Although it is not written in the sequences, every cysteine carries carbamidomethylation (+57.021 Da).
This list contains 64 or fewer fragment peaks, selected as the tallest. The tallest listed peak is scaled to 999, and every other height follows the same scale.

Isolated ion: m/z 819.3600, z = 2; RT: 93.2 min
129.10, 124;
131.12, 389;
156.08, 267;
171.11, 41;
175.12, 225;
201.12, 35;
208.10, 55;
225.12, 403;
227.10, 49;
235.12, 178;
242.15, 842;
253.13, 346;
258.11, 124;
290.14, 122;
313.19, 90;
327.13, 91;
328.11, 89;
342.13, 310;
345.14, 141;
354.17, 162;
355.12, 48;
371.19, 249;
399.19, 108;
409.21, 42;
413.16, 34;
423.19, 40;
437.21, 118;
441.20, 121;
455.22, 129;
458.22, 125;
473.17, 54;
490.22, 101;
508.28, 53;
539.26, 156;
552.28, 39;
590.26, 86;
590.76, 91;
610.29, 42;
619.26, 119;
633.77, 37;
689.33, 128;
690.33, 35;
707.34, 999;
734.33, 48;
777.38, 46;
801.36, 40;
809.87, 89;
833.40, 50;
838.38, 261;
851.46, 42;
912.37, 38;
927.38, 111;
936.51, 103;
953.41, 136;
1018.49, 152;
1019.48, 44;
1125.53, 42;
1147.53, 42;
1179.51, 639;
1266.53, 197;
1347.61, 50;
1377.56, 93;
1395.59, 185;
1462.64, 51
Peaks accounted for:
156.08,y1
225.12,b2-NH3
227.10,internal PE
235.12,y2-H2O
242.15,b2
253.13,y2
258.11,internal QE
327.13,internal QES-H2O
342.13,internal PED
345.14,internal QES
354.17,y3
371.19,b3
441.20,b4-NH3
455.22,internal PAGQT
458.22,b4
473.17,internal PEDM
539.26,y5
552.28,internal PAGQTP
590.26,y11 2+
590.76,y11 2+ isotope
610.29,y6
633.77,y12 2+
689.33,y7-H2O
707.34,y7
838.38,y8
912.37,b8-H2O
953.41,y9
1179.51,y11
1266.53,y12
1377.56,y13-H2O
1395.59,y13
Proposed peptide: LQESPEDMPAGQTPH with an M+1 precursor (prob. 90%)
Mods: none; Molecular formula: C68H105N19O26S; Calculated monoisotopic mass: 1635.7199 Da; Share of listed intensity explained: 71%; Species: Homo sapiens; Observed mass: 1636.705 Da (M+1 peak); Order taken from the database: L1-Q2, P5-E6, G11-Q12

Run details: In terms of species, the sample is from Homo sapiens. Sample conditions: material: glioblastoma cell line cells. Fragmented by HCD.